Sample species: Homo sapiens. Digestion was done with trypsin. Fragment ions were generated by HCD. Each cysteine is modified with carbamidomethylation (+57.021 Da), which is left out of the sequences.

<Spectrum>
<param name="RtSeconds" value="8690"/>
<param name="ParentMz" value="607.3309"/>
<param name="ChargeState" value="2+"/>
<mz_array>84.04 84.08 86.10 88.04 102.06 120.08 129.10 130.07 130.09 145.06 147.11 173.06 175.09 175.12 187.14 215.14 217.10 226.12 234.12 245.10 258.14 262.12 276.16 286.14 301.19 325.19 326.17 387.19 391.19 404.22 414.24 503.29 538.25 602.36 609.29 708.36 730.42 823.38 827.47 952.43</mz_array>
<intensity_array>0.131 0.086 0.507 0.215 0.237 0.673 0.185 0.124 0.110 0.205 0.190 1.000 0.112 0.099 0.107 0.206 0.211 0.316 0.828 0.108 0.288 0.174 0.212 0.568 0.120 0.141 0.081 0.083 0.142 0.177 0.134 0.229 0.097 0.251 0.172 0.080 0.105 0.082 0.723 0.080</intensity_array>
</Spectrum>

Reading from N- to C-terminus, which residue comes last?
R, that is, arginine.

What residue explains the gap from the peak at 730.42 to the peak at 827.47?
Here the gap is 97.05, a match for proline (P) with its residue mass of 97.05.

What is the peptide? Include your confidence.
(carb)-ELTPQVVSAAR
Probability: 0.99

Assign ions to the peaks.
173.06: b1 | 827.47: y8 | 286.14: b2 | 86.10: imm L/I | 226.12: internal PQ | 258.14: a2 | 602.36: y6 | 102.06: imm E | 503.29: y5 | 215.14: internal LT | 145.06: a1 | 404.22: y4 | 325.19: internal PQV | 414.24: y8++ | 84.04: imm E-H2O | 187.14: internal LT-CO | 730.42: y7 | 175.12: y1 | 387.19: b3

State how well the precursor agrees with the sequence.
Against the calculated m/z of 607.3304, the error is +0.8 ppm.

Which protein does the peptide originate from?
Vinculin (VCL, P18206), residues 670 to 680.